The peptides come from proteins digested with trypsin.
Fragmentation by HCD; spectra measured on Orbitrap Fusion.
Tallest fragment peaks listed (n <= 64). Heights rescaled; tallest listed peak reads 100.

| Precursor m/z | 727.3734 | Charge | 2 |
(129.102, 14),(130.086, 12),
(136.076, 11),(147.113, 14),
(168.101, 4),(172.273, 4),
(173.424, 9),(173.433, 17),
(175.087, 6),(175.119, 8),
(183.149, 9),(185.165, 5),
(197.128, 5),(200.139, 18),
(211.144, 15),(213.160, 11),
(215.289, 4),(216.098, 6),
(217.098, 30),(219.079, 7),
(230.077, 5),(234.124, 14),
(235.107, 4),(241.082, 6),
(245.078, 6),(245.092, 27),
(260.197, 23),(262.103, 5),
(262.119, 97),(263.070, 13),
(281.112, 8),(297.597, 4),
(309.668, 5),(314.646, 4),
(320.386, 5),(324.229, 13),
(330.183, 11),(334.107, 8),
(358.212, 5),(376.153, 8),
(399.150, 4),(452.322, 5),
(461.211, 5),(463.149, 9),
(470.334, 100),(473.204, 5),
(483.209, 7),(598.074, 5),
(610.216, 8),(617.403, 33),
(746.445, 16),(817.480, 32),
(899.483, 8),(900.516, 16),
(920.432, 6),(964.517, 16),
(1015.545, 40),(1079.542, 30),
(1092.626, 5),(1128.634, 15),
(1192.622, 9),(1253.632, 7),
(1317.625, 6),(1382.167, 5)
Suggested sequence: FNIDM(ox)AEFPLLK
Certainty: very high, 99%
Modified residues: oxidation on M5
Elemental formula: C68H104N14O19S
Calculated mass: 1452.7323 Da
Share of listed intensity explained: 70%
Observed mass: 1452.732 Da
Residues the ladder does not order: F1-N2, P9-L10
Fragment matches: y_1-H2O = 129.10; y_1-NH3 = 130.09; y_1 = 147.11; int(PL-CO) = 183.15; int(PL) = 211.14; int(M(ox)A) = 219.08; a_2 = 234.12; b_2-NH3 = 245.09; y_2 = 260.20; b_2 = 262.12; int(DM(ox)) = 263.07; int(PLL) = 324.23; int(DM(ox)A) = 334.11; int(FPL) = 358.21; int(IDM(ox)) = 376.15; y_4-H2O = 452.32; int(DM(ox)AE) = 463.15; y_4 = 470.33; b_4-NH3 = 473.20; y_5 = 617.40; y_6 = 746.45; y_7 = 817.48; y_8-CH4SO = 900.52; y_8 = 964.52; y_9-CH4SO = 1015.55; y_9 = 1079.54; y_10-CH4SO = 1128.63; y_10 = 1192.62